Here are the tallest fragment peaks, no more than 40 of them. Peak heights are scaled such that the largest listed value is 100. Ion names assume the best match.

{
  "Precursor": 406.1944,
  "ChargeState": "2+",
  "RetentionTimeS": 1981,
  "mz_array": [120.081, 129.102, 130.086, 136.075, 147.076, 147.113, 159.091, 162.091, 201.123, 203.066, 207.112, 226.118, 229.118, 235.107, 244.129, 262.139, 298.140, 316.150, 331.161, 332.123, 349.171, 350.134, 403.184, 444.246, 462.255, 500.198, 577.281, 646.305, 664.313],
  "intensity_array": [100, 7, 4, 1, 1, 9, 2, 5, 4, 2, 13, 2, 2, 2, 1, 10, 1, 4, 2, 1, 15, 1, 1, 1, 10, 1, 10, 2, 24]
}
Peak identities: y1 +K 147.11, y2 +D 262.14, y3 +S 349.17, y4 +L 462.26, y5 +D 577.28, y6 +S 664.31, b2 +FS 235.11, b3 +D 350.13, y1-H2O 129.10, y1-NH3 130.09, y2-H2O 244.13, y3-H2O 331.16, y4-H2O 444.25, y6-H2O 646.31, b3-H2O 332.12, a2 207.11, int(LS) 201.12, int(SD) 203.07, int(DL) 229.12, int(SDL-H2O) 298.14, int(SDL) 316.15, int(SDLS) 403.18, immonium F 120.08
Assignment: FSDLSDK - very strong
Chemical formula: C35H54N8O14 | Error: -2.1 ppm | Share of listed intensity explained: 95% | Source protein: Zinc-ribbon domain-containing protein (Mp_1g20340, A0AAF6AS88) | Residues: 837-843 | Protein's organism: Marchantia polymorpha

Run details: Sampled organism(s): Marchantia polymorpha. Peptides were produced with trypsin as the protease. These are HCD spectra acquired on Orbitrap Exploris 480.